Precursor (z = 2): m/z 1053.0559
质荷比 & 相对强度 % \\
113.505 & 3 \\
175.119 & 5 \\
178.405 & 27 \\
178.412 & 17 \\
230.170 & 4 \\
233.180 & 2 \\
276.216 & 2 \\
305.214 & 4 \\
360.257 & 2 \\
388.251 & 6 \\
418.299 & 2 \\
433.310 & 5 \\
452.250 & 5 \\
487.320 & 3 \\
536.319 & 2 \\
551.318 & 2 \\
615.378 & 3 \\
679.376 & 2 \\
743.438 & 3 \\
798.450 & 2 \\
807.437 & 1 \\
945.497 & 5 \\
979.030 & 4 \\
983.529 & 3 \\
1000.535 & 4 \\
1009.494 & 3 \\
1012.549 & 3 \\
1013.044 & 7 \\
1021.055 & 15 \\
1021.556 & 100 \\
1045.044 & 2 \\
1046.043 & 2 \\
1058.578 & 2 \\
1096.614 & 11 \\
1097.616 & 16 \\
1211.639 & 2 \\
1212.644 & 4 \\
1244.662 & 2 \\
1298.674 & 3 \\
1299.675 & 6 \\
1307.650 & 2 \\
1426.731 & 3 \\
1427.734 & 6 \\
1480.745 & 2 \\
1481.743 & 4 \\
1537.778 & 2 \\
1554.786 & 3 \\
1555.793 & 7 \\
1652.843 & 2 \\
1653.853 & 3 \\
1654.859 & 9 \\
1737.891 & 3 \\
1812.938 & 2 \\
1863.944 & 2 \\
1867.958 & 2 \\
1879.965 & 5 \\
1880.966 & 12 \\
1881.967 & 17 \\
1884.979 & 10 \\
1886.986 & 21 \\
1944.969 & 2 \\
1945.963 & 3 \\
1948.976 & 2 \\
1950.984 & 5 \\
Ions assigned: 1021.055 = precursor-CH4SO 2+, 1096.614 = y9, 452.250 = b1, 175.119 = y1, 945.497 = b6-CH4SO, 305.214 = cleaved tag, 615.378 = b3-CH4SO, 487.320 = b2-CH4SO, 1426.731 = y12, 1009.494 = b6, 983.529 = y8, 1653.853 = y14, 1554.786 = y13, 743.438 = b4-CH4SO, 1298.674 = y11, 1211.639 = y10, 536.319 = y4, 679.376 = b3, 798.450 = y6, 551.318 = b2, 1307.650 = b9, 1058.578 = b7-CH4SO, 807.437 = b4
Top candidate: [TMTpro]-M[Oxidation]VQQSDLGQYVTFLR (probable)
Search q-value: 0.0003
Protein match: Alpha-1,3/1,6-mannosyltransferase ALG2 (ALG2, Q9H553)
Location: 287-301
Species: Homo sapiens
Residues the ladder does not order: G8-Q9, Y10-V11, T12-L14

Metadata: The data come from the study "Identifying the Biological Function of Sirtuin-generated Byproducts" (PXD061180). Taxonomy: Homo sapiens. The sample: strain: HCT116; material: cell lysate; extract: soluble fraction after 48-58 °C heat gradient; multiplexed treatments: water control, O-acetyl-ADP-ribose, ADP-ribose, nicotinamide, NAD, AMP (1 mM each). Protease used: trypsin. Acquisition details: instrument Orbitrap Fusion Lumos, fragmentation HCD.